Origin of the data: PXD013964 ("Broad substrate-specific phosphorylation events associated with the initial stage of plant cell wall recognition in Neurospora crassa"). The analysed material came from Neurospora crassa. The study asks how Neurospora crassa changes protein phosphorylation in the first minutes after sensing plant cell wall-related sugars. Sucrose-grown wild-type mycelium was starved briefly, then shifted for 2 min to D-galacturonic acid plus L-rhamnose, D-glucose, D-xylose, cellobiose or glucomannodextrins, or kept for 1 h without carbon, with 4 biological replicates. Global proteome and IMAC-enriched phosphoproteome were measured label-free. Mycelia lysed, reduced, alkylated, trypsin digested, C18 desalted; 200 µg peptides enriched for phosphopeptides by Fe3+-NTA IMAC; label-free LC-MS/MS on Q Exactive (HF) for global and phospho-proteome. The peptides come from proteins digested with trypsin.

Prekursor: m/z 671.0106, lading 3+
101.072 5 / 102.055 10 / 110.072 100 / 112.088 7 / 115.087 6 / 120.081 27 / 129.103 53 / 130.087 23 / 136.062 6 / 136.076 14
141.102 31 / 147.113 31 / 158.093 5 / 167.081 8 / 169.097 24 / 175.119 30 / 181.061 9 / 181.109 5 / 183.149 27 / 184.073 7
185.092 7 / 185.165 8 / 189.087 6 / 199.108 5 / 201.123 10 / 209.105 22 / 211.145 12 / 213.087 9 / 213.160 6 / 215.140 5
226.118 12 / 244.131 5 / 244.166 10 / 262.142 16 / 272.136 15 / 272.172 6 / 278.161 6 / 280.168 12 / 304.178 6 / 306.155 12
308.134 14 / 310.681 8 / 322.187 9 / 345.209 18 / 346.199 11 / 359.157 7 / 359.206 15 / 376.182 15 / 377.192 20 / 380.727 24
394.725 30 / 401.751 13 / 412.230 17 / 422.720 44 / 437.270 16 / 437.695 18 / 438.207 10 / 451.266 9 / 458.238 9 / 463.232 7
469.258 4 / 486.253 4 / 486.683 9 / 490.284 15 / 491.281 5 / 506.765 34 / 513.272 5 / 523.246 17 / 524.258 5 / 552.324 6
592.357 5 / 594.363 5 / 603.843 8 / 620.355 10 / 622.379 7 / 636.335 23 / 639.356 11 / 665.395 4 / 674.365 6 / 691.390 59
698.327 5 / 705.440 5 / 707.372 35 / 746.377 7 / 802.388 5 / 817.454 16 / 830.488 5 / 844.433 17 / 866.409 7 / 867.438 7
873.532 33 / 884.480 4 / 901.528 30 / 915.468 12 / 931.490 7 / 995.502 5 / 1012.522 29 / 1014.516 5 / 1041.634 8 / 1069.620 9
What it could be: {"APSRPLS[Phospho]PLPAHALFNDK": "almost certain"}
Molecular formula: C88H140N25O27P | Monoisotopic mass: 2010.0088 Da | Error: +0.6 ppm | Explained intensity: 61% | Bonds covered: 11 of 17 | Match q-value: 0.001 | Source protein: Probable ATP-citrate synthase subunit 1 (B14D6.310, Q8X097) | Position in protein: 35-52 | Observed mass: 2010.010 Da | Peptide ends: one end was not made by the enzyme | Order not shown by the fragments: A1-P2, S3-R4, P5-L9
Ions assigned: H immonium at 110.072, b7-H3PO4+ at 691.390, y1-H2O+ at 129.103, y7++ at 422.720, y6+ at 707.372, y9++ at 506.765, y1+ at 147.113, a2+ at 141.102, b9-H3PO4+ at 901.528, b8-H3PO4++ at 394.725, y9+ at 1012.522, PL-CO internal at 183.149, F immonium at 120.081, b2+ at 169.097, y1-NH3+ at 130.087, y5+ at 636.335, AH internal at 209.105, PAHA internal at 377.192, y7+ at 844.433, b4+ at 412.230, y4+ at 523.246, y2+ at 262.142, y3+ at 376.182, PL internal at 211.145, y8+ at 915.468, PAH internal at 306.155, b7-H3PO4++ at 346.199, b13-H3PO4++ at 639.356, b11-H3PO4+ at 1069.620, HAL internal at 322.187, b9-H3PO4++ at 451.266, y8++ at 458.238, PS-H2O internal at 167.081, b12-H3PO4++ at 603.843, PS internal at 185.092, R-NH3 immonium at 112.088, y3-NH3+ at 359.157, y2-H2O+ at 244.131, AH-CO internal at 181.109, y9-NH3+ at 995.502, HALF internal at 469.258